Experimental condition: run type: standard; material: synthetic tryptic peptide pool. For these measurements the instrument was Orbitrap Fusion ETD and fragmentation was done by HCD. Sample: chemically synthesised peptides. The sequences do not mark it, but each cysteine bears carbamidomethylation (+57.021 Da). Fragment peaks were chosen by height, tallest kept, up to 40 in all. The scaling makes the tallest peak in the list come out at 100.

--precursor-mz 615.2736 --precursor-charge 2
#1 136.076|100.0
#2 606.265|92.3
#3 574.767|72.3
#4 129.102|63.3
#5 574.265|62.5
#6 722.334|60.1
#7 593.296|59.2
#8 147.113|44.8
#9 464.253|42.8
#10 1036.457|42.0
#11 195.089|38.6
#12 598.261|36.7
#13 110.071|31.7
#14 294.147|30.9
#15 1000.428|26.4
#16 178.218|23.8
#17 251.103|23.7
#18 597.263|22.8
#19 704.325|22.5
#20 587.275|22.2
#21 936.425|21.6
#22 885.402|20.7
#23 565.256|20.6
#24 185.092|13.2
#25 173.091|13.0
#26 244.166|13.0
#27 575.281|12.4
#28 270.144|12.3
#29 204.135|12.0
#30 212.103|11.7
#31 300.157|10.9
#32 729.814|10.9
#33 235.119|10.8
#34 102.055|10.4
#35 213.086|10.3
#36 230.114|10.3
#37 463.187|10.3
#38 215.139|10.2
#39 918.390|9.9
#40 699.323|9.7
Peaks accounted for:
147.113 y1 +K
294.147 y2 +M[+15.9949]
464.253 y4 +GL
593.296 y5 +E
722.334 y6 +E
885.402 y7 +Y
1000.428 y8 +D
230.114 b2 +QT
129.102 y1-H2O
575.281 y5-H2O
704.325 y6-H2O
936.425 y8-CH4SO
212.103 b2-H2O
213.086 b2-NH3
918.390 b8-H2O
606.265 p-H2O(2+)
300.157 internal EGL
102.055 immonium E
136.076 immonium Y
Assignment: QTDYEEGLM[+15.9949]K
P(correct): 99%
Molecular formula: C51H80N12O21S
Calculated monoisotopic mass: 1228.5282 Da
Explained intensity: 56%
Backbone bonds with an ion: 7 of 9
Precursor neutral mass: 1228.533 Da
Specificity: one end was not made by the enzyme
Residues the ladder does not order: Q1-T2, G7-L8